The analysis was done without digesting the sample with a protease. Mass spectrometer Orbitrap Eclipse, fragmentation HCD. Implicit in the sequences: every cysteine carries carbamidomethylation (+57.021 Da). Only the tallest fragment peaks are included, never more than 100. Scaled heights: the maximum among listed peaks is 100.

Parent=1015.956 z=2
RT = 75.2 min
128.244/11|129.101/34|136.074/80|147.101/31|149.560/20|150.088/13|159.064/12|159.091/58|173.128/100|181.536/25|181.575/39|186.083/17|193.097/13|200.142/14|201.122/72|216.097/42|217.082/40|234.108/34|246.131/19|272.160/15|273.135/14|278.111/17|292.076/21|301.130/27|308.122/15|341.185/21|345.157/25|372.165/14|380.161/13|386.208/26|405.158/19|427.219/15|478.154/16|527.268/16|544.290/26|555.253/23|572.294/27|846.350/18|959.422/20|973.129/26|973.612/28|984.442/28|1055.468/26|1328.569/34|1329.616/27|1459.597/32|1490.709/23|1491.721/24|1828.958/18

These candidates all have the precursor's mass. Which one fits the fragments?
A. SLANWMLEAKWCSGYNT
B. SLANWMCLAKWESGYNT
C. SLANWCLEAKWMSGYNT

Candidate B, SLANWMCLAKWESGYNT. Series b and y, matched ions: 7 for A, 9 for B and 6 for C.

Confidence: firm, 99%
Labelled peaks: y(2) (234.108); y(8) (984.442); y(9) (1055.468); y(11) (1328.569); b(2) (201.122); b(3) (272.160); b(4) (386.208); b(5) (572.294); b(12) (1490.709); y(2)-18 (216.097); y(2)-17 (217.082); b(5)-17 (555.253); b(8)-17 (959.422); a(2) (173.128); a(5) (544.290); internal-NW-28 (273.135); internal-YN (278.111); internal-MC (292.076); internal-NW (301.130); internal-SGY (308.122); internal-CLA (345.157); internal-ANW (372.165); internal-WMC (478.154); Imm-Y (136.074); Imm-W (159.091); b(12) isotope (1491.721)